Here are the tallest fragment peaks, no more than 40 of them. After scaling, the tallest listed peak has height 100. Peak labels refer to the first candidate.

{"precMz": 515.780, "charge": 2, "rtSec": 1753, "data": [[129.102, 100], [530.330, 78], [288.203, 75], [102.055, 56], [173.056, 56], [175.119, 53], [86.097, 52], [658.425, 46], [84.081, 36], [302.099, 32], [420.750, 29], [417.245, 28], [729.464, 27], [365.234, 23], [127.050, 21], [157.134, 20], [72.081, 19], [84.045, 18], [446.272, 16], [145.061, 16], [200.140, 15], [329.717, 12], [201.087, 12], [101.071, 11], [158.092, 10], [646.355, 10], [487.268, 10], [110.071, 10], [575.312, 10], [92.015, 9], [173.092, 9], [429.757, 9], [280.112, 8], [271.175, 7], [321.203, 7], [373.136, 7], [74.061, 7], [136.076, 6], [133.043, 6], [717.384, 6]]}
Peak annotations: [(175.119, "y1 +R"), (288.203, "y2 +I"), (417.245, "y3 +E"), (530.330, "y4 +L"), (658.425, "y5 +K"), (329.717, "y5^2"), (729.464, "y6 +A"), (365.234, "y6^2"), (429.757, "y7^2 +E"), (487.268, "y8^2 +D"), (173.056, "b2 +GD"), (302.099, "b3 +E"), (373.136, "b4 +A"), (158.092, "y1-NH3"), (271.175, "y2-NH3"), (321.203, "y5-NH3^2"), (420.750, "y7-H2O^2"), (145.061, "a2"), (173.092, "int EA-CO"), (200.140, "int AK"), (201.087, "int EA"), (84.045, "Imm-E-H2O"), (84.081, "Imm-K-NH3"), (86.097, "Imm-L/I"), (102.055, "Imm-E")]
Call: GDEAKLEIR
Estimated probability: 99%
Molecular formula: C43H75N13O16; Monoisotopic mass: 1029.5455 Da; Backbone bonds with an ion: 8 of 8; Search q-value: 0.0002; Residues the ladder does not order: none

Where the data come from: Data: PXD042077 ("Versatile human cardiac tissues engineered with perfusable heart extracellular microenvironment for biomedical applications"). Biological source: Sus scrofa domesticus. Sample details: material: decellularized heart extracellular matrix hydrogel. The peptides come from proteins digested with trypsin. Instrument used: Q Exactive HF. Fragmentation used: HCD.